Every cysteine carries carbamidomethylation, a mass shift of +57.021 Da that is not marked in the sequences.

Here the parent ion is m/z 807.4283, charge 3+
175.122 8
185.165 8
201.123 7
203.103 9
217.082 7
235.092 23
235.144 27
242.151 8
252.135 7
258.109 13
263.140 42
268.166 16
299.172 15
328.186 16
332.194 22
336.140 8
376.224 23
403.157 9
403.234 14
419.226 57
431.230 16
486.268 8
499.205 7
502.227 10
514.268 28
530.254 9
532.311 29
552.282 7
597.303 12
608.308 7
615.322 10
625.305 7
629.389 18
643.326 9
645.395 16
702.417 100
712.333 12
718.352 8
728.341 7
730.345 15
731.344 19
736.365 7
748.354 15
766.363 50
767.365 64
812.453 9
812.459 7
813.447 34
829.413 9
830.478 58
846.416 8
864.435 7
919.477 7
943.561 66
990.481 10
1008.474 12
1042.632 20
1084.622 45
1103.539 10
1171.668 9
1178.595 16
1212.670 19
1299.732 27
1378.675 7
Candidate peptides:
* YVLMTGAGAGSIGAEVLQGLISGGAK	strong
Modifications: none
Chemical formula: C106H178N28O34S
Mass error: -6.2 ppm
Intensity explained: 55%
Bonds covered: 17 of 25
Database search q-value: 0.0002
Protein: Fatty acid synthase subunit alpha (SMACR_00841, A0A8S8ZM27)
Position in protein: 204-229
Species: Sordaria macrospora
Neutral mass: 2419.263 Da
Peak labels: y8 at 702.417, y10 at 943.561, y9 at 830.478, y5 at 419.226, b2 at 263.140, y9-NH3 at 813.447, y6 at 532.311, y14 at 1299.732, a2 at 235.144, b3 at 376.224, y4 at 332.194, y11 at 1042.632, b13 at 1178.595, y7 at 645.395, internal-LQG at 299.172, internal-GAE at 258.109, b11 at 1008.474, b11-H2O at 990.481, y12 at 1171.668, b9-H2O at 846.416, internal-LQ at 242.151, b7-H2O at 718.352, b9 at 864.435, y9-H2O at 812.459, b7 at 736.365, b5 at 608.308, y2-NH3 at 201.123, b15 at 1378.675

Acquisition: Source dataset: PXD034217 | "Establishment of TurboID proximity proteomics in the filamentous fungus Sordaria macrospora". The sample originates from Sordaria macrospora. Mycelium ground in liquid nitrogen, lysed, SDS-denatured; biotinylated proteins enriched on Strep-Tactin Sepharose, short SDS-PAGE, in-gel trypsin digest, C18 StageTips; nanoLC C18 50 cm, Q Exactive HF, HCD, label-free quantification (MaxQuant). The sample: material: mycelium; medium: Sordaria Westergaard's medium with 50 nM biotin and 40 mg/L arginine; time: 4 days growth; treatment: biotin boost 10 µM, 30 min; extract: biotin affinity purification (Strep-Tactin). Proteins were digested with trypsin. The peptides were measured on Q Exactive HF. Peaks come from MaxQuant's processed lists, in which most multiply charged fragments are given as 1+.